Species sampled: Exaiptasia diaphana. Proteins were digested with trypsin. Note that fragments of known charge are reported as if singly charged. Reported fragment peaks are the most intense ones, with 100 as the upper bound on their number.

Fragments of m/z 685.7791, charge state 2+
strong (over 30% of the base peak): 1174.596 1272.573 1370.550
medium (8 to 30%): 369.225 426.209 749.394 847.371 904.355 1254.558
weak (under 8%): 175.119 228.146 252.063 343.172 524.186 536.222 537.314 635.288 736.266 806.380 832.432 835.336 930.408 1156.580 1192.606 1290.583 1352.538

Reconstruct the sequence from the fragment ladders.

Precursor: m/z 685.7791; charge: 2+; neutral mass: 1369.544 Da.

y ions in order from the C-terminus, measured from water plus a proton (19.018):
y1 175.119: +156.101 = R
y3 369.225: +194.106 = possibly P + P
y4 536.222: +166.997 = S(+79.97)
y5 635.288: +99.066 = V
y7 847.371: +212.083 = a gap (could be D + P, in either order)
Subtracting the last y ion from MH+: 523.18 = a stretch that the mass alone does not identify

The b series goes from the N-terminus, and its starting value is a proton (1.007):
b2 228.146: +227.139 = a gap (could be A + R, or L/I + N, or Q + V, in either order)
b3 343.172: +115.026 = D
b4 524.186: +181.014 = T(+79.97)
b6 736.266: +212.080 = a gap (could be D + P, in either order)
b7 835.336: +99.070 = V

Putting the steps together: <227.139>DT[Phospho]<212.080>VS[Phospho]<194.106>R. This is not a full sequence.

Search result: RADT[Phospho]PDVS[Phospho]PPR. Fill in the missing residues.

227.139 = RA (calculated 227.138)
212.080 = PD (calculated 212.080)
194.106 = PP (calculated 194.106)
Calculated mass 1369.543 Da; observed 1369.544 Da.

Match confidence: secure
Annotation: 175.119 y1+, 228.146 b2+, 343.172 b3+, 369.225 y3+, 426.209 b4-H3PO4+, 524.186 b4+, 536.222 y4+, 537.314 y5-H3PO4+, 635.288 y5+, 736.266 b6+, 749.394 y7-H3PO4+, 835.336 b7+, 847.371 y7+, 904.355 b8-H3PO4+, 930.408 y8-H3PO4+, 1370.550 precursor+